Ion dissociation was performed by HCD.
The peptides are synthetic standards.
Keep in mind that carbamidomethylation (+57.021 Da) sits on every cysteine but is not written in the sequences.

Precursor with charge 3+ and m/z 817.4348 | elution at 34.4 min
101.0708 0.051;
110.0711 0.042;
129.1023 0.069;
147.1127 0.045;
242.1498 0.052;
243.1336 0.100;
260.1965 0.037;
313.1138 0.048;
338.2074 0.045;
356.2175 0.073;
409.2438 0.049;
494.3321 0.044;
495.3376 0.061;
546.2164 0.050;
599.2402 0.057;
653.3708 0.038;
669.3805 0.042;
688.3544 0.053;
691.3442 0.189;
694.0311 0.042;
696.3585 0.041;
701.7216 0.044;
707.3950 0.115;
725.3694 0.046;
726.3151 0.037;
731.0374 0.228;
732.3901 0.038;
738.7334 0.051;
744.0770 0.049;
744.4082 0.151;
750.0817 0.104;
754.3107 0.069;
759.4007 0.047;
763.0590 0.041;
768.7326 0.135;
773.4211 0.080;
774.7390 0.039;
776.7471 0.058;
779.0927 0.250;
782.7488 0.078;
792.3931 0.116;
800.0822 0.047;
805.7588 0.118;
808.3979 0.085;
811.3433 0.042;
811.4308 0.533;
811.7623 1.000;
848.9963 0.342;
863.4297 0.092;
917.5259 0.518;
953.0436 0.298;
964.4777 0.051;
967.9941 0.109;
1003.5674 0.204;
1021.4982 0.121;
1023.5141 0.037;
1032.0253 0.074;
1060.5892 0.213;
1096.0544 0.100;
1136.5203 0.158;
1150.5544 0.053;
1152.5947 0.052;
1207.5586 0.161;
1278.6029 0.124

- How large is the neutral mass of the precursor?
  From (m/z − 1.00728) × 3 we get 2449.283 Da.

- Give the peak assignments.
  y1 +K = 147.1127 | y2 +L = 260.1965 | y5 +HQQ = 653.3708 | y14++ = 848.9963 | y15++ +H = 917.5259 | y16++ +A = 953.0436 | y17++ +T = 1003.5674 | y18++ +N = 1060.5892 | y18+++ = 707.3950 | y19+++ +Q = 750.0817 | y20+++ +S = 779.0927 | b5 = 546.2164 | b7 +AH = 754.3107 | b14++ = 792.3931 | b17++ +TLH = 967.9941 | b18++ +Q = 1032.0253 | b19++ +Q = 1096.0544 | b20++ +L = 1152.5947 | y1-H2O = 129.1023 | b3-H2O = 313.1138 | b6-H2O = 599.2402 | b18-NH3++ = 1023.5141 | a7 = 726.3151 | p-H2O+++ = 811.4308 | p-NH3+++ = 811.7623 | internal QL = 242.1498 | immonium Q = 101.0708 | immonium H = 110.0711

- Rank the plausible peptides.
  DSQNTAHGYLILNRTLHQQLK
Chance of being right: 0.99
Lower-ranked matches: none in contention